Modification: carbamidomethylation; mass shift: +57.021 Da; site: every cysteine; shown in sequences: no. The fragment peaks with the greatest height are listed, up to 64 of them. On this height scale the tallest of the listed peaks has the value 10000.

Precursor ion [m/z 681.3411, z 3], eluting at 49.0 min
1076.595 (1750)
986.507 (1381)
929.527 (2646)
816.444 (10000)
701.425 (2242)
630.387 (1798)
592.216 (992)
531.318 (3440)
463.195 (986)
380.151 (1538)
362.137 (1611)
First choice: DTYLNTEEFIDAVAAELK, 0.90
Modified residues: none
Chemical formula: C91H140N20O33
Precursor mass error: +6.0 ppm
Share of listed intensity explained: 88%
Bond coverage: 7 of 17
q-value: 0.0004
Observed mass: 2041.001 Da
Order taken from the database: D1-Y3, L4-E8, A14-K18
Matched peaks: 362.137 [b3-H2O], 380.151 [b3], 531.318 [y5], 630.387 [y6], 701.425 [y7], 816.444 [y8], 929.527 [y9], 1076.595 [y10]

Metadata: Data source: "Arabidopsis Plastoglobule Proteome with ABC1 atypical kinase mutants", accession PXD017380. The sample was sourced from Arabidopsis thaliana. Experimental condition: strain: Col-0; time: 2.5 weeks growth; medium: soil, 16 hour photoperiod. Cleavage enzyme: trypsin. These spectra were measured on Q Exactive.